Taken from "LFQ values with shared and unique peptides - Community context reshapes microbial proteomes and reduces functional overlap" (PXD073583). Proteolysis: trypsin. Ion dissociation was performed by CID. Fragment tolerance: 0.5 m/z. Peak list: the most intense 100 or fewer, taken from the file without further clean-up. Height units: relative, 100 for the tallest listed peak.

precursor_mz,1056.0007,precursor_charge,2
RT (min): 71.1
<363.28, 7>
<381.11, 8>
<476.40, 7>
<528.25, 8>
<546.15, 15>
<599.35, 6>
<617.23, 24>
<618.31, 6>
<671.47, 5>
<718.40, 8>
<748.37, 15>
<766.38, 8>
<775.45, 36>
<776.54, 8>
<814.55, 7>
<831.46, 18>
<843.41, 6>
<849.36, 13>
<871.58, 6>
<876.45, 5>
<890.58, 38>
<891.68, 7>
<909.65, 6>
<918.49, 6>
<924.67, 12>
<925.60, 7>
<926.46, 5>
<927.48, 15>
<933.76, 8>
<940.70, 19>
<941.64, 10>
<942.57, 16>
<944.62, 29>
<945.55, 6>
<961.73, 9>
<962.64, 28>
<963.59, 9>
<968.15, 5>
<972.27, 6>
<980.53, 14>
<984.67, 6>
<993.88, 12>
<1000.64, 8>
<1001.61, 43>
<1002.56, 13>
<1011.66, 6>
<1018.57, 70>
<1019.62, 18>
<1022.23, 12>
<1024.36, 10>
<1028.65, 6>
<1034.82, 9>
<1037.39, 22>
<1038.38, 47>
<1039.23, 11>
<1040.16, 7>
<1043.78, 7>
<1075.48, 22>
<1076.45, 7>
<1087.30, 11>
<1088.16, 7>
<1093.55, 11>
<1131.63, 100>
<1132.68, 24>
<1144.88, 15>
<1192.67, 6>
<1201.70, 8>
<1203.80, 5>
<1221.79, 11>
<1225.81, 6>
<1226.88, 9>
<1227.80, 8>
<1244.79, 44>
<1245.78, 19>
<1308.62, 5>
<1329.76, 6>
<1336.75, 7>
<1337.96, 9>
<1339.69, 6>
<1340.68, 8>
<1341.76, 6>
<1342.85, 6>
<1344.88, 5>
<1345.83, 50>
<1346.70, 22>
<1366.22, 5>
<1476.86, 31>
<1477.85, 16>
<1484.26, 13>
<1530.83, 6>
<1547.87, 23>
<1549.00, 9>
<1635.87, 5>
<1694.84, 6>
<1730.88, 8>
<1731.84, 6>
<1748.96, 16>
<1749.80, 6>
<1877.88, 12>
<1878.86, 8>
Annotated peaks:
363.28  y3 +ESK
476.40  y4 +I
718.40  y6 +NQ
775.45  y7 +G
890.58  y8 +D
1018.57  y9 +Q
1131.63  y10 +I
1244.79  y11 +L
1345.83  y12 +T
1476.86  y13 +M
1547.87  y14 +A
1694.84  y15 +F
766.38  b7
980.53  b9 +TL
1093.55  b10 +I
1221.79  b11 +Q
1336.75  b12 +D
1635.87  b15 +GNQ
1748.96  b16 +I
1877.88  b17 +E
1000.64  y9-H2O
1001.61  y9-NH3
1530.83  y14-NH3
748.37  b7-H2O
962.64  b9-H2O
1203.80  b11-H2O
1730.88  b16-H2O
776.54  y7 M+1
891.68  y8 M+1
963.59  b9-H2O M+1
1002.56  y9-NH3 M+1
1019.62  y9 M+1
1132.68  y10 M+1
1245.78  y11 M+1
1346.70  y12 M+1
1477.85  y13 M+1
1549.00  y14 M+1
1749.80  b16 M+1
1878.86  b17 M+1
Rank 1: EEGTFAMTLIQDGNQIESK
How sure: very strong
Modified residues: none | Elemental formula: C89H143N23O34S | Theoretical neutral mass: 2109.9888 Da | Error: -0.9 ppm | Explained intensity: 56% | Backbone bonds with an ion: 13 of 18 | Source protein: ABC-type glycerol-3-phosphate transport system, substrate-binding protein (SAMN02745229_03482, A0A1M6DAI9) | Location: 143-161